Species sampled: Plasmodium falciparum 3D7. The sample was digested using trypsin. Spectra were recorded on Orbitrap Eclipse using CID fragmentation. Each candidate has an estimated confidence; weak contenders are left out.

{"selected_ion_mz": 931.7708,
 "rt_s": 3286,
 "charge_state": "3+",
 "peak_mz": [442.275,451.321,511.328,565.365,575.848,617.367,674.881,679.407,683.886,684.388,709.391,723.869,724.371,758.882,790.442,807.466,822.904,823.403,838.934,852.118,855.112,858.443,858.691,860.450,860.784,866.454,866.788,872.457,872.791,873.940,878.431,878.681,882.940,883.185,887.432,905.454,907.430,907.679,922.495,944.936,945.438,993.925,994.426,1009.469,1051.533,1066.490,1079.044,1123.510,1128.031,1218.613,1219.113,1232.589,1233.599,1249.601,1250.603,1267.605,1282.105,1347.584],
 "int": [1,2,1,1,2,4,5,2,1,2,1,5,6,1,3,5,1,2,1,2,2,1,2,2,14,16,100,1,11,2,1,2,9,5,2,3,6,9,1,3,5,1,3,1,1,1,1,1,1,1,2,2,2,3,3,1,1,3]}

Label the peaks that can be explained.
y(1) 451.321, y(2) 565.365, y(3) 679.407, y(4) 807.466, y(5) 922.495, y(6) 1051.533, y(8) 1347.584, b(1) 442.275, b(3)++ 511.328, b(4)++ 575.848, b(6)++ 723.869, b(10)++ 993.925, y(4)-NH3 790.442, y(8)-H3PO4 1249.601, b(5)-H3PO4++ 617.367, b(6)-H3PO4++ 674.881, b(8)-H3PO4++ 822.904, b(10)-H3PO4++ 944.936, b(6)++ M+1 724.371, b(8)-H3PO4++ M+1 823.403, b(10)-H3PO4++ M+1 945.438, b(10)++ M+1 994.426, y(8)-H3PO4 M+1 1250.603

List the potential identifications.
[TMTpro]-HFK[TMTpro]ET[Phospho]DS[Phospho]EEDQNNK[TMTpro], probability 99%